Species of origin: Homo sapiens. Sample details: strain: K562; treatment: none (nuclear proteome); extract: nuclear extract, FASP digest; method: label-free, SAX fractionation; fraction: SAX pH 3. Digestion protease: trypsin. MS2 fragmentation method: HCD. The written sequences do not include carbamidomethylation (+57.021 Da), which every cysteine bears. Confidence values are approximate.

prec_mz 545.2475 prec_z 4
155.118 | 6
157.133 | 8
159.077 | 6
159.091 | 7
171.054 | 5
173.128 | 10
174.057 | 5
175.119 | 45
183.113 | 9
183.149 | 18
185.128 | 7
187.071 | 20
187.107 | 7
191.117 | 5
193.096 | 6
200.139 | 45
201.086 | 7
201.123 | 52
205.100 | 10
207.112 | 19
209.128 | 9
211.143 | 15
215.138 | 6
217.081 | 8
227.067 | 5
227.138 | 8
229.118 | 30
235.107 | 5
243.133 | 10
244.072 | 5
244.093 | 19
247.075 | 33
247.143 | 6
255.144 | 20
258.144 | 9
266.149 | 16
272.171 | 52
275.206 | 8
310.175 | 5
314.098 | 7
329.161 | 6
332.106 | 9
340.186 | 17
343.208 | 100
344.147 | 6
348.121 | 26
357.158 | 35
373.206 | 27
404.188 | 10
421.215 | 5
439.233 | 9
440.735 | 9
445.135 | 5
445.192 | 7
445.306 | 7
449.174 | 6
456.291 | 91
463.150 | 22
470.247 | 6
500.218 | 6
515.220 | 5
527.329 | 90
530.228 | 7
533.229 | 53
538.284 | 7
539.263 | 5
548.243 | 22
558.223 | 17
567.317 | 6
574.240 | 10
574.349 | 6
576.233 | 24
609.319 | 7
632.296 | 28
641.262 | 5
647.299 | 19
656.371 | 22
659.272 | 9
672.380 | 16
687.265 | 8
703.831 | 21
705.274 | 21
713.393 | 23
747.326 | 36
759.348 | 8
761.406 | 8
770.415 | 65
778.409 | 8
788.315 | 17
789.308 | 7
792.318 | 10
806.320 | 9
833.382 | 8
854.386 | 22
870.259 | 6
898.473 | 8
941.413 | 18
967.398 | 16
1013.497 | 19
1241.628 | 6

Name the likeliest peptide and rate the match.
MDTDLETMDLDQGGEALAPR (99%)

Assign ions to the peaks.
343.208: y3; 456.291: y4; 527.329: y5; 770.415: y8; 272.171: y2; 201.123: int(DL-CO); 175.119: y1; 247.075: b2; 229.118: int(DL); 348.121: b3; 576.233: b5; 713.393: y7; 463.150: b4; 656.371: y6; 705.274: b6; 187.071: int(GE); 255.144: y2-NH3; 244.093: int(DQ); 1013.497: y10; 788.315: b7-H2O; 558.223: b5-H2O; 243.133: int(LE); 440.735: y9-H2O 2+; 332.106: int(DTD); 806.320: b7; 217.081: int(DT); 687.265: b6-H2O; 157.133: int(AL-CO); 898.473: y9; 201.086: int(EA); 185.128: int(AL); 314.098: int(DTD-H2O); 445.192: int(DTDL); 215.138: int(LE-CO); 159.077: int(GE-CO); 344.147: int(DLD); 445.135: b4-H2O

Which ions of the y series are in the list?
y1, y2, y3, y4, y5, y6, y7, y8, y9 and y10.

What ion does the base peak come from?
The signal at m/z 343.208 is annotated y3: the last 3 residues (APR), charge 1+.

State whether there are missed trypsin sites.
No, none.